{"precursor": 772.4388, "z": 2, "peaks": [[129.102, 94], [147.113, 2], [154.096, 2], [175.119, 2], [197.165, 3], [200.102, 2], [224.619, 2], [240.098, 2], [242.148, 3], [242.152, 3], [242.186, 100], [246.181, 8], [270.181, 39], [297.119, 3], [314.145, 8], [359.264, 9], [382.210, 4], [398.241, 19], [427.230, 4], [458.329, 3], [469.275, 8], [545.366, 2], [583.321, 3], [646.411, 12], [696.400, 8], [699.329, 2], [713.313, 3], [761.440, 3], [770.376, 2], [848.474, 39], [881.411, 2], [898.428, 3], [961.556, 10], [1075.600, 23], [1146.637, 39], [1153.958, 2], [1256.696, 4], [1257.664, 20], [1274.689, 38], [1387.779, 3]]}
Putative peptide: [Carbamidomethyl]-VLQANISDTSVIVK - moderate
Neutral mass: 1542.863 Da
Annotated peaks:
242.186	a2
129.102	a1
1146.637	y11
270.181	b2
848.474	y8
1274.689	y12
1075.600	y10
1257.664	y12-NH3
398.241	b3
646.411	y6
961.556	y9
359.264	y3
246.181	y2
696.400	b6
314.145	internal-QAN
469.275	b4
1256.696	y12-H2O
427.230	internal-LQAN
761.440	y7
242.148	internal-LQ
583.321	b5
1387.779	y13
458.329	y4
147.113	y1
200.102	internal-QA
545.366	y5

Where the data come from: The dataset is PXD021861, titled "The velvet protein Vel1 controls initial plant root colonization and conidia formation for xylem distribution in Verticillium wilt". The sample was taken from Verticillium dahliae JR2. Recorded for this sample: strain: JR2; material: mycelium; medium: potato dextrose medium; time: 72 h growth; extract: GFP-Trap affinity pull-down. The digesting enzyme was trypsin. Acquisition instrument: Q Exactive HF. The peak lists were processed by MaxQuant, which moves fragments of known charge to their 1+ m/z.